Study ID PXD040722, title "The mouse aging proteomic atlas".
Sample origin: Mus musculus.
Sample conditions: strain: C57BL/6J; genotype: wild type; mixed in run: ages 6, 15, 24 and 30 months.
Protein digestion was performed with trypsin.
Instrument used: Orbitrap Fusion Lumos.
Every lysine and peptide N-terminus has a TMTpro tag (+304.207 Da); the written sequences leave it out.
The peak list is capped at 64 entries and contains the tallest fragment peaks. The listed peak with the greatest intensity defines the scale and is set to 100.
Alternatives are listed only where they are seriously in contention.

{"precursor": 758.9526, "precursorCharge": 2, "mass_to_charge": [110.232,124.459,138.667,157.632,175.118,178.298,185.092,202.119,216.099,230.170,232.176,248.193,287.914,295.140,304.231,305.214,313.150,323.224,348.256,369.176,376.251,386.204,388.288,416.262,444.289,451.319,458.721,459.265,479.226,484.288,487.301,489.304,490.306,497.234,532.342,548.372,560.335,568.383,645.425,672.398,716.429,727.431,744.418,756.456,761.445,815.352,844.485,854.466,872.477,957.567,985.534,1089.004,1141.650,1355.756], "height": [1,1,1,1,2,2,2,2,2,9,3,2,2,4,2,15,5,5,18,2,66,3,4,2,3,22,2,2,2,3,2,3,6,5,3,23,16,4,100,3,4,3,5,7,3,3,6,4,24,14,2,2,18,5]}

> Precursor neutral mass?
The expression (m/z − 1.00728) × 2 evaluates to 1515.891 Da.

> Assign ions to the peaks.
  451.319 y1 +K
  548.372 y2 +P
  645.425 y3 +P
  957.567 y6 +PSQ
  1141.650 y8 +PS
  376.251 b1 +A
  560.335 b3 +PS
  744.418 b5 +PS
  872.477 b6 +Q
  756.456 y4-17
  854.466 b6-18
  348.256 a1
  532.342 a3
  716.429 a5
  844.485 a6
  185.092 internal PS
  216.099 internal SQ
  295.140 internal PSQ-18
  313.150 internal PSQ
  369.176 internal PSPS
  497.234 internal PSPSQ
  305.214 intact tag

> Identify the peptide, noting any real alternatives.
  APSPSQPPK 99%

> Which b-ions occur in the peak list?
b1, b3, b5 and b6.